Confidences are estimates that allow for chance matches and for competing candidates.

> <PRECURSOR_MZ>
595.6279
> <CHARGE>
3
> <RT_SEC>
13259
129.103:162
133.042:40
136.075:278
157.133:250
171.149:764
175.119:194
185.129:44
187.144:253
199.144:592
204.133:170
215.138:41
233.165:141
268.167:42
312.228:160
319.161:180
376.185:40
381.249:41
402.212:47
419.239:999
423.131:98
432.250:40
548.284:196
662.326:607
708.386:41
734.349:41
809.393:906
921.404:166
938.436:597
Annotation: imm(C(cam)) = 133.042; a2 = 171.149; y1 = 175.119; b2 = 199.144; b3 = 312.228; internal-IFD = 376.185; y3-NH3 = 402.212; y3 = 419.239; internal-FDC[+57.0215] = 423.131; y4 = 548.284; y5 = 662.326; b6 = 734.349; y6 = 809.393; y7-NH3 = 921.404; y7 = 938.436
Candidate sequences:
1. VVIFDC[+57.0215]IEFNEPFR | confident, 99%
Mass error: +0.9 ppm
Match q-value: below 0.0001
Protein match: Aminoglycoside phosphotransferase domain-containing protein (PP_4684, Q88DY4)
Position in protein: 228-241

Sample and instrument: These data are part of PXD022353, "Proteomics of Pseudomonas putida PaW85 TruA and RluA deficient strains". Organism: Pseudomonas putida KT2440. Experimental condition: strain: PaW85 (KT2440 isogenic); material: whole cells; genotype: wild type; medium: M9 glucose + casamino acids; time: mid-log phase. Digested with trypsin. Data acquired on LTQ Orbitrap XL.